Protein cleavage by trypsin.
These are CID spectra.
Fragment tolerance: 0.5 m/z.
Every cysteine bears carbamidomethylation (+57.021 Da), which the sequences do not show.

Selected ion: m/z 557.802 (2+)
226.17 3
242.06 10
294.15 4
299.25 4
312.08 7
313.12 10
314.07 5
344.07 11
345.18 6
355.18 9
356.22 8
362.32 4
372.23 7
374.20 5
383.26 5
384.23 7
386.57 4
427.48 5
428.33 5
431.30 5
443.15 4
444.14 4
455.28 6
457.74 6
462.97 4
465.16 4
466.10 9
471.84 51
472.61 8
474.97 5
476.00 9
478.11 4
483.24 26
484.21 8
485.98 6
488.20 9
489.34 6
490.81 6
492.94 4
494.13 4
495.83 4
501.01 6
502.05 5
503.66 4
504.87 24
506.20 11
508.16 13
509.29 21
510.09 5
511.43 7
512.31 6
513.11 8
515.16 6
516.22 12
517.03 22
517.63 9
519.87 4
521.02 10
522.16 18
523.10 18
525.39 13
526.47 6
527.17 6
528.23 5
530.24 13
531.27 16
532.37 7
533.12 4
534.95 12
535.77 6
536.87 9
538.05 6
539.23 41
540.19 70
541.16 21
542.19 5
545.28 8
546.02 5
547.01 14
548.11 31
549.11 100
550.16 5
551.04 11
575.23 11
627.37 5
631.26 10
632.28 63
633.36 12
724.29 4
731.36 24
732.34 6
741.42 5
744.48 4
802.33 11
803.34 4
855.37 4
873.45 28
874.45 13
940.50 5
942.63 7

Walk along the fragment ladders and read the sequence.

The precursor ion at m/z 557.802 carries charge 2+, so its neutral mass is 1113.589 Da.

The y ions, taken from the C-terminus, build up from water plus a proton (19.018):
y? 374.20: +355.18 = a stretch that the mass alone does not identify
y? 431.30: +57.10 = G
y? 488.20: +56.90 = G
y? 575.23: +87.03 = S
y? 632.28: +57.05 = G
y? 731.36: +99.08 = V
y? 802.33: +70.97 = A
y? 873.45: +71.12 = A
Delta mass, final y ion to intact peptide (MH+): 241.15 = perhaps K/Q + L/I (order unknown)

The b series goes from the N-terminus, and its starting value is a proton (1.007):
b2 242.06: +241.05 = perhaps K/Q + L/I (order unknown)
b3 313.12: +71.06 = A
b4 384.23: +71.11 = A
b5 483.24: +99.01 = V
b6 540.19: +56.95 = G
b7 627.37: +87.18 = S
b? 741.42: +114.05 = possibly N, or G + G
b? 940.50: +199.08 = perhaps A + K/Q (order unknown)
The last b ion falls 156.09 short of MH+ minus water, which corresponds to R

Putting the steps together: [gap 241.05]AAVGSGG[gap 199.08]R. This is not a full sequence.

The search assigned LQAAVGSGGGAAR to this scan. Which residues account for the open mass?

The gap of 241.05 is LQ, calculated 241.143.
The gap of 199.08 is GAA, calculated 199.096.
Its calculated mass is 1113.589 Da, and the precursor gives 1113.589.

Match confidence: 0.99
Marked peaks:
* 374.20 = y4
* 431.30 = y5
* 488.20 = y6
* 575.23 = y7
* 632.28 = y8
* 731.36 = y9
* 802.33 = y10
* 873.45 = y11
* 242.06 = b2
* 313.12 = b3
* 384.23 = b4
* 483.24 = b5
* 540.19 = b6
* 627.37 = b7
* 741.42 = b9
* 940.50 = b12
* 855.37 = y11-H2O
* 465.16 = b5-H2O
* 455.28 = a5
* 549.11 = prec-H2O++
* 484.21 = b5 M+1
* 541.16 = b6 M+1
* 633.36 = y8 M+1
* 732.34 = y9 M+1
* 803.34 = y10 M+1
* 874.45 = y11 M+1